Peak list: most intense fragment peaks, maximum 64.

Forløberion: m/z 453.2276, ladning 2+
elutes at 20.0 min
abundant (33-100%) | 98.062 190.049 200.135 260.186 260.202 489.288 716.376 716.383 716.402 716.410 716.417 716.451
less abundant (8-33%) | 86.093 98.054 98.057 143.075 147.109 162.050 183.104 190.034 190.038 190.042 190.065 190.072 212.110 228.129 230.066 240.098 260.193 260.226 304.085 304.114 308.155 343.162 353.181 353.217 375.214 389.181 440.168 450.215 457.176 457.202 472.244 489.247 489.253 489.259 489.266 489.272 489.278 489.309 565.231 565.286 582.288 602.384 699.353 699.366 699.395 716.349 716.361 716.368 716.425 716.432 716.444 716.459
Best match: [+42.0106]-M[+15.9949]NINDLK
Probability correct: 0.99
Monoisotopic mass: 904.4324 Da
Precursor error: +9.1 ppm
Neutral mass: 904.441 Da
Interpreted peaks: 147.109 (y1), 260.193 (y2), 375.214 (y3), 489.266 (y4), 716.402 (y6), 190.049 (b1), 304.085 (b2), 472.244 (y4-NH3), 699.366 (y6-NH3), 353.181 (b3-CH4SO), 162.050 (a1), 389.181 (a3), 457.202 (NIND internal), 86.093 (immonium L/I)

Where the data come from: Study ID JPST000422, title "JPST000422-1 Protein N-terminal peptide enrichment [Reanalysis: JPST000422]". Development of CHAMP, a method enriching protein N-terminal peptides by TrypN digestion followed by strong cation exchange chromatography without chemical derivatization. These runs are gradient SCX fractions of TrypN-digested HEK293T cell lysate peptides, each analysed by nanoLC-MS/MS to map where N-terminal and internal peptides elute. Recorded for this sample: run type: fraction series; organism: Homo sapiens; strain: HEK293T; material: cells; extract: TrypN digest, SCX salt gradient fractionation; fraction: SCX fraction 4. Digestion enzyme: trypsin. Note that the instrument was Orbitrap Fusion Lumos.